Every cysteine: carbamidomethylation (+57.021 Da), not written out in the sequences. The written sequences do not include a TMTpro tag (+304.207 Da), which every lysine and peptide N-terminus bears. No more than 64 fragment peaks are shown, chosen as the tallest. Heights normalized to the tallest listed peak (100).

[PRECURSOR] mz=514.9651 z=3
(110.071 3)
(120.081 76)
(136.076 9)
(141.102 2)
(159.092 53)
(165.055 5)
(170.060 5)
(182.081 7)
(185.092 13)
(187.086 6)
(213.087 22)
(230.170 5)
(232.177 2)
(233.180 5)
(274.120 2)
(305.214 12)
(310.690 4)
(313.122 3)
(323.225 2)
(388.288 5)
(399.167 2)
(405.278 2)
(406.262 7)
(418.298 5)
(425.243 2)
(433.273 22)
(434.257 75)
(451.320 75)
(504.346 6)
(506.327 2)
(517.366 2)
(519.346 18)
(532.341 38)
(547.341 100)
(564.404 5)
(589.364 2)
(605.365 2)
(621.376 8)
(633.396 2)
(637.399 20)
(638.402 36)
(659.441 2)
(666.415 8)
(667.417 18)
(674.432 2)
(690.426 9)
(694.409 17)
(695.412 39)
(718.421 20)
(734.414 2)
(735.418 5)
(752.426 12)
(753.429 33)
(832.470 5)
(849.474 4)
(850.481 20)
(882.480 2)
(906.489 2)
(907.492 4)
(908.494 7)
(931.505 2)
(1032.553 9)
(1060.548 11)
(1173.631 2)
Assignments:
120.081	Imm-F
159.092	Imm-W
185.092	int PD-CO
213.087	int PD
305.214	intact tag
310.690	y2-NH3++
399.167	int PDW
406.262	a1
425.243	y4++
434.257	b1
451.320	y1
519.346	a2
547.341	b2
637.399	y2
666.415	a3
694.409	b3
734.414	y3-H2O
752.426	y3
849.474	y4
906.489	b5
Candidate sequences: {"ELFPDWK": "99%"}
Chemical formula: C62[13C]14H113N11[15N]4O18 | Error: -0.3 ppm | Matched intensity: 58% | Backbone bonds with an ion: 6 of 6 | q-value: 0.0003 | Protein's organism: Rattus norvegicus | Measured neutral mass: 1541.873 Da | Stretches of unproven order: none

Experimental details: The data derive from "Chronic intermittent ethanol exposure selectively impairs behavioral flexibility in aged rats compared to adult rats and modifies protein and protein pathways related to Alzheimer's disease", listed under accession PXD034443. Species of origin: Rattus norvegicus. Sample details: material: hippocampus; time: aged (70 weeks old at start); tmt mix: ethanol gavage and water gavage rats; fraction: 7. For digestion, trypsin was used. Instrument used: Q Exactive HF.